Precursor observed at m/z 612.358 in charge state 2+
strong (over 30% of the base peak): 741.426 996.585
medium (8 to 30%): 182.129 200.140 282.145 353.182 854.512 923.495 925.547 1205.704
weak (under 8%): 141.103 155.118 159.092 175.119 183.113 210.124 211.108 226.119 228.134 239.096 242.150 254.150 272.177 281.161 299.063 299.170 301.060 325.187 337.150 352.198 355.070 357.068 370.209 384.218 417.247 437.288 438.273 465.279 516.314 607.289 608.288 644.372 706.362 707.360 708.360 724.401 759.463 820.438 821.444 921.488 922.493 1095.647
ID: QVAALPQVLER (99%)
Theoretical neutral mass: 1222.7034 Da
Matched intensity: 73%
Bond coverage: 9 of 10
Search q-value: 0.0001
Measured neutral mass: 1222.701 Da
Fragment ions:
175.119: y(1)
200.140: a(2)
210.124: b(2)-H2O
211.108: b(2)-NH3
226.119: int(PQ)
228.134: b(2)
242.150: int(VAA)
281.161: b(3)-H2O
282.145: b(3)-NH3
299.170: b(3)
325.187: int(PQV)
352.198: b(4)-H2O
353.182: b(4)-NH3
370.209: b(4)
417.247: y(3)
438.273: int(LPQV)
465.279: b(5)-H2O
516.314: y(4)
644.372: y(5)
724.401: y(6)-NH3
741.426: y(6)
854.512: y(7)
925.547: y(8)
996.585: y(9)
1095.647: y(10)

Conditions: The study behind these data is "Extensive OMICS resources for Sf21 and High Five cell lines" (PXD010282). Species listed for the study: Spodoptera frugiperda and Trichoplusia ni. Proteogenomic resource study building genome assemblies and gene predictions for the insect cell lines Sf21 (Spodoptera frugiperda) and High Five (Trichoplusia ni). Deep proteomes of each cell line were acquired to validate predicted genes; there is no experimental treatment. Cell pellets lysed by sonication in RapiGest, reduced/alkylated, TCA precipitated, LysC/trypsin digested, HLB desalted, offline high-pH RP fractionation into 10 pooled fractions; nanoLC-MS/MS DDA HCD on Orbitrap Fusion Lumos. Sample details: strain: High Five; material: cells; extract: tryptic peptides, high pH reversed-phase prefractionated; method: MaxQuant Andromeda peak list, HCD FTMS. Proteins were proteolysed with trypsin. The peak lists were processed by MaxQuant, which moves fragments of known charge to their 1+ m/z.